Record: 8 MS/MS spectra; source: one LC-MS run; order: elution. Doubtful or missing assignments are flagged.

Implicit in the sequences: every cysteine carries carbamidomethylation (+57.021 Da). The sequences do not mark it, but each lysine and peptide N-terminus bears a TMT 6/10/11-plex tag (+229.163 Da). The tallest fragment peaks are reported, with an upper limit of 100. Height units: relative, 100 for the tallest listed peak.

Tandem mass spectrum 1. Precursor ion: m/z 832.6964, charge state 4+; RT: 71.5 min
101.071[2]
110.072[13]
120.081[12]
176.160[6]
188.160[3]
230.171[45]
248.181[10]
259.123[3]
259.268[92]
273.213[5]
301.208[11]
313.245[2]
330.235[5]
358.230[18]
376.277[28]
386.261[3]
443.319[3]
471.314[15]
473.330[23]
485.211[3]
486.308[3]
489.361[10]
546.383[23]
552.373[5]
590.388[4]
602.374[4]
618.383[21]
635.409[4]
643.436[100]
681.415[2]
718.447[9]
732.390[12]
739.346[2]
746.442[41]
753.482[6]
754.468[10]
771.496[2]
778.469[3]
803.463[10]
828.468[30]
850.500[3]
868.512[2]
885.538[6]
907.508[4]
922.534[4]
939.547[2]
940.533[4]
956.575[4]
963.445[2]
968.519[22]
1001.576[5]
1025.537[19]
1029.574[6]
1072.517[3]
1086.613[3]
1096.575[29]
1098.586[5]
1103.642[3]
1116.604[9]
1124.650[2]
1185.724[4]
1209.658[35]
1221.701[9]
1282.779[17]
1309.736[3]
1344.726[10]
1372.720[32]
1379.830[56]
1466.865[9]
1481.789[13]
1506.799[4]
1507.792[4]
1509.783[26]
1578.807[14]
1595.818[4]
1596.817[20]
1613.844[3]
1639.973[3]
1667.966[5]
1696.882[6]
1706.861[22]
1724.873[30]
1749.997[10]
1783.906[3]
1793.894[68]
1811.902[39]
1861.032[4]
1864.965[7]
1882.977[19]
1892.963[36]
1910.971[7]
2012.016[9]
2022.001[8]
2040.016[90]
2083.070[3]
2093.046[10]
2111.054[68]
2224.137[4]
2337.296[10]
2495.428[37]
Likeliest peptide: APYGGGVHGALYHSQSVEAIFANQPGLK with an M+1 precursor - very high, 99%
Calculated mass: 3325.7613 Da
Precursor neutral mass: 3326.756 Da (M+1 peak)
Order not shown by the fragments: P2-G6, V7-H8
Fragment annotation: 101.071 Q immonium | 110.072 H immonium | 120.081 F immonium | 230.171 tag ion | 273.213 a1+ | 301.208 b1+ | 376.277 y1+ | 489.361 y2+ | 546.383 y3+ | 643.436 y4+ | 732.390 b6+ | 754.468 y5-NH3+ | 771.496 y5+ | 868.512 y6-NH3+ | 885.538 y6+ | 939.547 y7-NH3+ | 956.575 y7+ | 968.519 b8+ | 1025.537 b9+ | 1086.613 y8-NH3+ | 1096.575 b10+ | 1103.642 y8+ | 1209.658 b11+ | 1344.726 a12+ | 1372.720 b12+ | 1481.789 a13+ | 1509.783 b13+ | 1578.807 b14-H2O+ | 1596.817 b14+ | 1696.882 a15+ | 1706.861 b15-H2O+ | 1724.873 b15+ | 1783.906 a16+ | 1793.894 b16-H2O+ | 1811.902 b16+ | 1882.977 a17+ | 1892.963 b17-H2O+ | 1910.971 b17+ | 2012.016 a18+ | 2022.001 b18-H2O+ | 2040.016 b18+ | 2083.070 a19+ | 2093.046 b19-H2O+ | 2111.054 b19+ | 2224.137 b20+

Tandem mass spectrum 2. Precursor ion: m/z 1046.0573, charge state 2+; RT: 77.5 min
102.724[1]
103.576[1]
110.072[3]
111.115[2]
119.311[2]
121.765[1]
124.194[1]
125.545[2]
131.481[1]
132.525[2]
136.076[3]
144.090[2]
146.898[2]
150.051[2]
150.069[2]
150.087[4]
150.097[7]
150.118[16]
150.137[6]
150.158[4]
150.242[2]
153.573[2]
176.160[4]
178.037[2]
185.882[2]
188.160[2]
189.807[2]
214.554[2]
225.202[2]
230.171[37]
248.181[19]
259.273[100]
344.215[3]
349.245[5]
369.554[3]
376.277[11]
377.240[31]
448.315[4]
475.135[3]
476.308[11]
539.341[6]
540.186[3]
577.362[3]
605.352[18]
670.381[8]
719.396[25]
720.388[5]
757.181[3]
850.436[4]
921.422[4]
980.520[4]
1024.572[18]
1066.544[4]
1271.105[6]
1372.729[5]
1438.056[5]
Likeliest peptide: FVENPYSPGSLMYK with an M+1 precursor - very high, 99%
Calculated mass: 2089.0960 Da
Precursor neutral mass: 2090.100 Da (M+1 peak)
Order not shown by the fragments: P5-S7, P8-L11
Fragment annotation: 136.076 Y immonium | 230.171 tag ion | 349.245 a1+ | 376.277 y1+ | 377.240 b1+ | 448.315 a2+ | 476.308 b2+ | 539.341 y2+ | 577.362 a3+ | 605.352 b3+ | 670.381 y3+ | 719.396 b4+ | 1024.572 y7+ | 1066.544 b7+

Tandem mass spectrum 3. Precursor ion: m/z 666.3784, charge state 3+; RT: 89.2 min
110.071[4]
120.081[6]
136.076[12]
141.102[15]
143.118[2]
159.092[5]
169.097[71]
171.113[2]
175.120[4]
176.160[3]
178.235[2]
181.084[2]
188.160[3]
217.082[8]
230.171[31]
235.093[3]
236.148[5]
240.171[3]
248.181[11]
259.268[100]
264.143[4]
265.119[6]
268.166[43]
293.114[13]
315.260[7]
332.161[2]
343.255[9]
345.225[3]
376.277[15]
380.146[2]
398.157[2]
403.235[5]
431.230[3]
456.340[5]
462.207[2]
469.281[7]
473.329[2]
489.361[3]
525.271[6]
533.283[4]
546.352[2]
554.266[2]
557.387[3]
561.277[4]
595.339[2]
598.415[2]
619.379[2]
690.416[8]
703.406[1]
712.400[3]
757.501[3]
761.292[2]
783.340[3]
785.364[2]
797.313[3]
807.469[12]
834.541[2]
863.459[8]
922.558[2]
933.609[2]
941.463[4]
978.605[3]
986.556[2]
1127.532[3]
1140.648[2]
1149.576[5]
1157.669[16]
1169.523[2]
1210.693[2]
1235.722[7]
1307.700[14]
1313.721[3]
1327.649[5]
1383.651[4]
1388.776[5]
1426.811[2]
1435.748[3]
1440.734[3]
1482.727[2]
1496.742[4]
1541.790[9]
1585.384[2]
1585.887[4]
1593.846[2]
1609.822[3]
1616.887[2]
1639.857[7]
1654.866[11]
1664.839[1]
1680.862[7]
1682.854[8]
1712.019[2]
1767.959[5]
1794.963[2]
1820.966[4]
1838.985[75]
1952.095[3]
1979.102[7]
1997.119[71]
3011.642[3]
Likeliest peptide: LITLSIGENDAGWK plus a sodium ion in place of a proton (+21.982 Da), site not determined - low, 40%
Precursor neutral mass: 1996.113 Da
Fragment annotation: 159.092 W immonium | 230.171 tag ion | 315.260 a1+ | 343.255 b1+ | 376.277 y1+ | 456.340 b2+ | 557.387 b3+ | 619.379 y3+ | 690.416 y4+ | 757.501 b5+ | 1127.532 y8+ | 1307.700 b10+ | 1327.649 y10+ | 1440.734 y11+ | 1541.790 y12+ | 1654.866 y13+ | 1997.119 precursor+

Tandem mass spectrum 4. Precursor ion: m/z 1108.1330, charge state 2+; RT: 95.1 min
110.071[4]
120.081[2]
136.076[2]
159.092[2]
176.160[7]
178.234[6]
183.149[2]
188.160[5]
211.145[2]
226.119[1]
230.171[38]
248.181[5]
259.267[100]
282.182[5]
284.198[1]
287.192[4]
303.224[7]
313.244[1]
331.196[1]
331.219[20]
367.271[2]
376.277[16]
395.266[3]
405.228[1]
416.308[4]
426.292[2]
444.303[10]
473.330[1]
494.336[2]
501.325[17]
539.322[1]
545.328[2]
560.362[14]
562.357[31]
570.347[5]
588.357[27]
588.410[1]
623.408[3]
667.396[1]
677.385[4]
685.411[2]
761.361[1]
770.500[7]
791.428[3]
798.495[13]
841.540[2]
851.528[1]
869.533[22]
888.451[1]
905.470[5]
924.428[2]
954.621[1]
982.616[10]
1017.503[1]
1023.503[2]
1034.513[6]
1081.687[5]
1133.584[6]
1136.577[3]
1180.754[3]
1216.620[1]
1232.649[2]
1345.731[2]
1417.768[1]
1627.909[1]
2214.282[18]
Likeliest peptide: TLGSPIALVVENNDWK with an M+1 precursor - very high, 99%
Calculated mass: 2213.2462 Da
Precursor neutral mass: 2214.251 Da (M+1 peak)
Order not shown by the fragments: none
Fragment annotation: 159.092 W immonium | 183.149 int PI-CO | 211.145 int PI | 230.171 tag ion | 282.182 int PIA | 284.198 int ALV | 303.224 a1+ | 331.219 b1+ | 376.277 y1+ | 395.266 int PIAL | 416.308 a2+ | 426.292 b2-H2O+ | 444.303 b2+ | 473.330 a3+ | 494.336 int PIALV | 501.325 b3+ | 545.328 y2-NH3+ | 560.362 a4+ | 562.357 y2+ | 570.347 b4-H2O+ | 588.357 b4+ | 667.396 b5-H2O+ | 677.385 y3+ | 685.411 b5+ | 770.500 a6+ | 791.428 y4+ | 798.495 b6+ | 841.540 a7+ | 851.528 b7-H2O+ | 869.533 b7+ | 888.451 y5-NH3+ | 905.470 y5+ | 954.621 a8+ | 982.616 b8+ | 1034.513 y6+ | 1081.687 b9+ | 1133.584 y7+ | 1180.754 b10+ | 1232.649 y8+ | 1345.731 y9+

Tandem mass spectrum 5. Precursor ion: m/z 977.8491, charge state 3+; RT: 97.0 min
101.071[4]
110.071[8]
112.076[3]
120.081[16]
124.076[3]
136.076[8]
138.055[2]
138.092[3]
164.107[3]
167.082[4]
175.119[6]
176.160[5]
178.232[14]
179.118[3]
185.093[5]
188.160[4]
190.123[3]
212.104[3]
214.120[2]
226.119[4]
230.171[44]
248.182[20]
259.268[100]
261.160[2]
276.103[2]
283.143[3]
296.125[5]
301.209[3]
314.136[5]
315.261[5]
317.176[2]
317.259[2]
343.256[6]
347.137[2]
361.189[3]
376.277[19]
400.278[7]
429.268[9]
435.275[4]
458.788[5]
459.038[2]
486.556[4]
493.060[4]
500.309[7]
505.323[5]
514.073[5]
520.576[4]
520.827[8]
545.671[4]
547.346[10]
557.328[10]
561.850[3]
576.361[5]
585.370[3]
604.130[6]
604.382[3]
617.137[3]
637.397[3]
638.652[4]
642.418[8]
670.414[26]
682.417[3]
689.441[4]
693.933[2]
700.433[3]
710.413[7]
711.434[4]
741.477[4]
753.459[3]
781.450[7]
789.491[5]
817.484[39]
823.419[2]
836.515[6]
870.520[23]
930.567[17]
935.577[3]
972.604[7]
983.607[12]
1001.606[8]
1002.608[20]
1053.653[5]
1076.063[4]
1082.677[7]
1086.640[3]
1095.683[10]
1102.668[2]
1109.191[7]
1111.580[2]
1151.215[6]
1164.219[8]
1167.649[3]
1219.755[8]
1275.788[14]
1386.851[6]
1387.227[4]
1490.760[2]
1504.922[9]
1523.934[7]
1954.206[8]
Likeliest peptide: AQAGLFLAMQYPSEISGVTNADFLR with an M+3 precursor - high, 85%
Calculated mass: 2927.5054 Da
Precursor neutral mass: 2930.525 Da (M+3 peak)
Order not shown by the fragments: M9-D22, F23-L24
Fragment annotation: 101.071 Q immonium | 120.081 F immonium | 136.076 Y immonium | 175.119 y1+ | 230.171 tag ion | 301.209 b1+ | 429.268 b2+ | 435.275 y3+ | 500.309 b3+ | 557.328 b4+ | 642.418 a5+ | 670.414 b5+ | 789.491 a6+ | 817.484 b6+ | 930.567 b7+ | 1001.606 b8+ | 1002.608 b8+ isotope

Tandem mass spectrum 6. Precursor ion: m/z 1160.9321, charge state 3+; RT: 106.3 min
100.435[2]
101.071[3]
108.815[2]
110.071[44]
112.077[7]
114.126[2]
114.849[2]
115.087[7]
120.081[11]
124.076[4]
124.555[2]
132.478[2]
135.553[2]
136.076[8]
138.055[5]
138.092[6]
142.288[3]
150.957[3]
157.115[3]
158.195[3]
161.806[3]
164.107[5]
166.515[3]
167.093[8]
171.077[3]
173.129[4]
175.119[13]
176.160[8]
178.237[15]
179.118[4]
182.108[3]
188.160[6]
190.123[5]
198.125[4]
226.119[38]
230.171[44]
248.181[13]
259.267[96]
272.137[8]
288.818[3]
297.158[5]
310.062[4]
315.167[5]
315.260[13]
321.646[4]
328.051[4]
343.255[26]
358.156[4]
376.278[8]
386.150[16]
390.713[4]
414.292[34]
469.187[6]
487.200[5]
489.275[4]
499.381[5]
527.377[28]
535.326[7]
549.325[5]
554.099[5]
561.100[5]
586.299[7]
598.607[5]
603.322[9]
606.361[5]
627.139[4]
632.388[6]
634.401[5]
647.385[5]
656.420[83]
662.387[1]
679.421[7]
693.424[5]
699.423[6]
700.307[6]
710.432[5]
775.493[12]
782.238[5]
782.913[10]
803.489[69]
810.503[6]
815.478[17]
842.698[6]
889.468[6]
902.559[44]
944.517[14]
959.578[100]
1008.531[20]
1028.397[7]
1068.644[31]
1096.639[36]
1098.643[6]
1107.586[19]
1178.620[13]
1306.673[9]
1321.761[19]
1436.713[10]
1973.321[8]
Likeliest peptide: IALEFVGHPQCTVNTFEQAYEIVNTVNR with an M+2 precursor - high, 95%
Calculated mass: 3477.7554 Da
Precursor neutral mass: 3479.774 Da (M+2 peak)
Order not shown by the fragments: P9-Q10, C11-E17, I22-V23, T25-N27
Fragment annotation: 101.071 Q immonium | 110.071 H immonium | 120.081 F immonium | 136.076 Y immonium | 175.119 y1+ | 198.125 int PQ-CO | 226.119 int PQ | 230.171 tag ion | 272.137 y2-NH3+ | 297.158 int TVN-H2O | 315.167 int TVN | 315.260 a1+ | 343.255 b1+ | 386.150 int PQC | 414.292 b2+ | 487.200 int PQCT | 489.275 y4+ | 499.381 a3+ | 527.377 b3+ | 586.299 y5-NH3+ | 603.322 y5+ | 656.420 b4+ | 700.307 int PQCTVN | 775.493 a5+ | 782.913 b12-H2O++ | 803.489 b5+ | 815.478 y7+ | 889.468 b14-H2O++ | 902.559 b6+ | 944.517 y8+ | 959.578 b7+ | 1068.644 a8+ | 1096.639 b8+ | 1107.586 y9+ | 1178.620 y10+ | 1306.673 y11+ | 1321.761 b10+

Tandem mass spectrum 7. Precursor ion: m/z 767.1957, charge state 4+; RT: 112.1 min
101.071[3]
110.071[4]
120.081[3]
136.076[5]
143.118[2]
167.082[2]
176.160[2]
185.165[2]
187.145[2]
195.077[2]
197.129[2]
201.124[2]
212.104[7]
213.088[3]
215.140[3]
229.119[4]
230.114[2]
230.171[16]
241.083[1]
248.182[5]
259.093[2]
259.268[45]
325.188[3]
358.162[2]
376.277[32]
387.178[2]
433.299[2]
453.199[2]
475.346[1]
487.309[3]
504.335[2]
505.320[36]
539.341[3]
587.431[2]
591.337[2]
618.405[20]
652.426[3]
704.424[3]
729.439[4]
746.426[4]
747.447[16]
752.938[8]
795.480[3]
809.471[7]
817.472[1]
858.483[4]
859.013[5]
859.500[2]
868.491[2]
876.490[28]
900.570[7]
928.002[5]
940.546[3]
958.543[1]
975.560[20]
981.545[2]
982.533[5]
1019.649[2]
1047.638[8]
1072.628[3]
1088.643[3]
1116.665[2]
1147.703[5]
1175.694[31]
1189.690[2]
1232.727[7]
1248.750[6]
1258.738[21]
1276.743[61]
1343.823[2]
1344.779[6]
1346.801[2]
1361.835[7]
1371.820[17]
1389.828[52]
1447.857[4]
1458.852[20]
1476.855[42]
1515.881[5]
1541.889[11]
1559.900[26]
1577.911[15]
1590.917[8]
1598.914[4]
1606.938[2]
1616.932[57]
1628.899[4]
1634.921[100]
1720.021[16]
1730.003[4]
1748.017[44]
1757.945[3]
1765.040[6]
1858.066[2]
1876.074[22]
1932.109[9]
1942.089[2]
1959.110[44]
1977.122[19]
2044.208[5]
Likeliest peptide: KQGQFQTLSTGLQTLVEEIEK with an M+1 precursor - very high, 99%
Calculated mass: 3063.7425 Da
Precursor neutral mass: 3064.754 Da (M+1 peak)
Order not shown by the fragments: Q2-Q4
Fragment annotation: 101.071 Q immonium | 120.081 F immonium | 187.145 int TL-CO | 197.129 int TL-H2O | 201.124 int LS | 212.104 int QT-H2O | 215.140 int TL | 229.119 int VE | 230.114 int QT | 230.171 tag ion | 241.083 int EE-H2O | 259.093 int EE | 358.162 int VEE | 376.277 y1+ | 487.309 y2-H2O+ | 505.320 y2+ | 587.431 b1+ | 618.405 y3+ | 729.439 y4-H2O+ | 747.447 y4+ | 858.483 y5-H2O+ | 876.490 y5+ | 900.570 b4+ | 975.560 y6+ | 1019.649 a5+ | 1047.638 b5+ | 1088.643 y7+ | 1147.703 a6+ | 1175.694 b6+ | 1189.690 y8+ | 1248.750 a7+ | 1258.738 b7-H2O+ | 1276.743 b7+ | 1361.835 a8+ | 1371.820 b8-H2O+ | 1389.828 b8+ | 1458.852 b9-H2O+ | 1476.855 b9+ | 1559.900 b10-H2O+ | 1577.911 b10+ | 1606.938 a11+ | 1616.932 b11-H2O+ | 1634.921 b11+ | 1720.021 a12+ | 1730.003 b12-H2O+ | 1748.017 b12+ | 1858.066 b13-H2O+ | 1876.074 b13+ | 1959.110 b14-H2O+ | 1977.122 b14+

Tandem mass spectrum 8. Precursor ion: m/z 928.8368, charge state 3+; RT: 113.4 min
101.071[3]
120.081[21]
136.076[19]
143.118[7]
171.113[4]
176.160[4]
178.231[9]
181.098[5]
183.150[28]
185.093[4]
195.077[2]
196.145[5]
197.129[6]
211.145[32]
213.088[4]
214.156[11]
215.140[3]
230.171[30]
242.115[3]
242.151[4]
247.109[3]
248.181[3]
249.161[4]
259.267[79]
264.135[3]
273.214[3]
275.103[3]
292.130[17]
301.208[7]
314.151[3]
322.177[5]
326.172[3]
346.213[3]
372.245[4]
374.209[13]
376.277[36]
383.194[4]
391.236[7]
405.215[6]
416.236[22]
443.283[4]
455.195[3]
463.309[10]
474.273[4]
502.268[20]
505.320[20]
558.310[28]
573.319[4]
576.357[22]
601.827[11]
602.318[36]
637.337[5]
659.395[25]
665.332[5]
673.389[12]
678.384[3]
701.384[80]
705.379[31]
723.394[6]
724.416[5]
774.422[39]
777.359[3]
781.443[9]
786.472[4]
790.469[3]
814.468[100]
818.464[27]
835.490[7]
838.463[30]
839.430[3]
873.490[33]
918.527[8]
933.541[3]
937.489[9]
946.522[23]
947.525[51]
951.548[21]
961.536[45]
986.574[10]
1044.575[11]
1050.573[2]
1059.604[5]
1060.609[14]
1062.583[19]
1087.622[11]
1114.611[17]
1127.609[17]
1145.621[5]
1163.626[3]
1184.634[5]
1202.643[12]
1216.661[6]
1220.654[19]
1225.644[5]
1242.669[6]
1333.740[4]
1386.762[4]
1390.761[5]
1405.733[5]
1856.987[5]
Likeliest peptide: ADWVIFTTGIGLETLVDM[Oxidation]AEK with an M+1 precursor - very high, 99%
Calculated mass: 2782.4869 Da
Precursor neutral mass: 2783.489 Da (M+1 peak)
Order not shown by the fragments: L12-T14, V16-D17
Fragment annotation: 120.081 F immonium | 230.171 tag ion | 273.214 a1+ | 301.208 b1+ | 376.277 y1+ | 416.236 b2+ | 505.320 y2+ | 576.357 y3+ | 602.318 b3+ | 659.395 y4-CH4SO+ | 673.389 a4+ | 701.384 b4+ | 705.379 y4-H2O+ | 723.394 y4+ | 774.422 y5-CH4SO+ | 786.472 a5+ | 814.468 b5+ | 873.490 y6-CH4SO+ | 933.541 a6+ | 937.489 y6+ | 961.536 b6+ | 986.574 y7-CH4SO+ | 1044.575 b7-H2O+ | 1050.573 y7+ | 1062.583 b7+ | 1087.622 y8-CH4SO+ | 1145.621 b8-H2O+ | 1163.626 b8+ | 1184.634 y19++ | 1202.643 b9-H2O+ | 1216.661 y9-CH4SO+ | 1220.654 b9+ | 1333.740 b10+ | 1390.761 b11+

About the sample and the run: Sample organism: Bacillus subtilis PY79. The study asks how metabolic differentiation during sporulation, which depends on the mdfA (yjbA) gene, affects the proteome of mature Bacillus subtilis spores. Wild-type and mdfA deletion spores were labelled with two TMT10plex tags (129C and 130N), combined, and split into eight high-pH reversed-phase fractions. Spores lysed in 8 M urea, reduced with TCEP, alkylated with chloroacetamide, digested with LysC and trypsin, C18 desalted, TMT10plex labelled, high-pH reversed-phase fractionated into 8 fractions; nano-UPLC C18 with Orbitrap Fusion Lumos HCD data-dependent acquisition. Conditions of this sample: strain: PY79; material: mature spores; extract: high pH reversed-phase peptide fraction; fraction: 6. Protein cleavage by trypsin.